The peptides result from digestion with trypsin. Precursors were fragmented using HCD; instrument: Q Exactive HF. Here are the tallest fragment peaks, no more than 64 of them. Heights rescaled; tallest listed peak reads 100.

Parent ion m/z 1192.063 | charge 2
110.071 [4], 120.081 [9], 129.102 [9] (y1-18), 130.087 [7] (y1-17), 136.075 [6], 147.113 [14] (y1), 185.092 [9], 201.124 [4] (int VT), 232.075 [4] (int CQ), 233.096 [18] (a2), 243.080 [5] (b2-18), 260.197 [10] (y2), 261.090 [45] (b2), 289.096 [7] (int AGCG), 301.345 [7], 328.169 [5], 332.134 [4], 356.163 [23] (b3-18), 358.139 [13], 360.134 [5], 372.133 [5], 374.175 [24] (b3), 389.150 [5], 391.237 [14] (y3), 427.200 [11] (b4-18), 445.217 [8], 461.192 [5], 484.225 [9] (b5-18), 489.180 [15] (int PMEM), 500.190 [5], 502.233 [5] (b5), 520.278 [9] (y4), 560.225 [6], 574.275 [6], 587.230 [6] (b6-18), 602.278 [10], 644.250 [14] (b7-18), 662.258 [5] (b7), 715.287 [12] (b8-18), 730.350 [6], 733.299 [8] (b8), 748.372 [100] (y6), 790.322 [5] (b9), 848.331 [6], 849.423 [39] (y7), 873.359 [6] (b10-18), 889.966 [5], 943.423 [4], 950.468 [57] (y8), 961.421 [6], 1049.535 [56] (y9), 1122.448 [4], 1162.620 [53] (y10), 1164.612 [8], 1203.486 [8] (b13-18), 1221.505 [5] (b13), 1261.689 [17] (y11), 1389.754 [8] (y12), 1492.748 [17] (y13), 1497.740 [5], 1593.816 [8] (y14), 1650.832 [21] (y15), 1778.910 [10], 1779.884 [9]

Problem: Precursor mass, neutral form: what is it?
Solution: First m/z − 1.00728, then × 2: 2382.111 Da.

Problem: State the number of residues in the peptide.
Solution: Residues: 23.

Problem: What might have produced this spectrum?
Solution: EMLAGCGAGTCQVIVTTPMEMLK 0.99

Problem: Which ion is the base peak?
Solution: For m/z 748.372, the assignment is y6: the last 6 residues (PMEMLK), charge 1+.

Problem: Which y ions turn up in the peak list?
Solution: y1, y2, y3, y4, y6, y7, y8, y9, y10, y11, y12, y13, y14 and y15.